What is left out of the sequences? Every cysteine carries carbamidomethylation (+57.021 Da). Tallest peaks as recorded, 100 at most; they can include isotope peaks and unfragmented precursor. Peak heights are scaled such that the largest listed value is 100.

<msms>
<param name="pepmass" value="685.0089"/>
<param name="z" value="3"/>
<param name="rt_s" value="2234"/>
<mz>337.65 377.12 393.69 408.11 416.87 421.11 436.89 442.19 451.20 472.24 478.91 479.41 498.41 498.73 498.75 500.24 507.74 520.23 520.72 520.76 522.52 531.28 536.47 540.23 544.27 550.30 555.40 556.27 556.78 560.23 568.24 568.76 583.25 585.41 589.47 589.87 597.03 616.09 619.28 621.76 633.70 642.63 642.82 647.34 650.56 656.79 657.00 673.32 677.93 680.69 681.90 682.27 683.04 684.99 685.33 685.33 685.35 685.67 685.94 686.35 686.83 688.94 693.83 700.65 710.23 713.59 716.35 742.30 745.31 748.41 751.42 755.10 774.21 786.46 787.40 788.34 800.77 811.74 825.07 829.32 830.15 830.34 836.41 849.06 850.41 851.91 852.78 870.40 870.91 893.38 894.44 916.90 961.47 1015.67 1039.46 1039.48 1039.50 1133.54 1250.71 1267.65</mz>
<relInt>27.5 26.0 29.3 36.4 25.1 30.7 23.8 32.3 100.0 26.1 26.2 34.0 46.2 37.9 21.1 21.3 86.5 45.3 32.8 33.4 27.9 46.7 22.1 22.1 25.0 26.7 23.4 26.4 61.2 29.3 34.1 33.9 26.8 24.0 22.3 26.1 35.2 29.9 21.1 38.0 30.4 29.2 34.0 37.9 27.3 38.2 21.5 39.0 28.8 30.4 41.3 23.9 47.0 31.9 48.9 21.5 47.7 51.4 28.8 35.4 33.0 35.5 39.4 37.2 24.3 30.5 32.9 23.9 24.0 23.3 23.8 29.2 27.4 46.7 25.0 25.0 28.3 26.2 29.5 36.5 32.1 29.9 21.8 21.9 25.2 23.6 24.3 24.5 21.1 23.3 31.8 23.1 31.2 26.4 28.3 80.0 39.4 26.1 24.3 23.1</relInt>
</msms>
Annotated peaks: 393.69 = b(7)++, 451.20 = b(8)++, 507.74 = b(9)++, 520.23 = y(9)++, 556.78 = b(10)++, 560.23 = b(5)+, 656.79 = b(12)++, 673.32 = b(6)+, 742.30 = y(6)+, 786.46 = b(7)+, 787.40 = b(7)+ M+1, 829.32 = y(7)+, 894.44 = y(16)++, 1039.48 = y(9)+, 1267.65 = y(11)+
Peptide: EHGVHIIDLPISYETSDK [99%]
Formula: C91H141N23O31 | Precursor mass error: -5.6 ppm | Share of listed intensity explained: 22% | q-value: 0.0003 | Protein match: 2-oxoglutarate decarboxylase (2-ogdc, A0A2Z5WHY1) | Stretches of unproven order: E1-H2, G3-H5, Y13-K18

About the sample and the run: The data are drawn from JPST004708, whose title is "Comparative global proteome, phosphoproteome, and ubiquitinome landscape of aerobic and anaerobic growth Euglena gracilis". The sample is from Euglena gracilis. The sample: strain: NIES-48; material: cells; treatment: anaerobic (sealed, dark, no shaking, 2 days); medium: nitrogen-free modified Cramer-Myers medium pH 3.5; extract: K-epsilon-GG ubiquitin remnant peptide enrichment; method: timsTOF HT, 60 min gradient, DDA. Protease for the digest: trypsin. Expect fragment mass errors of up to 0.5 m/z.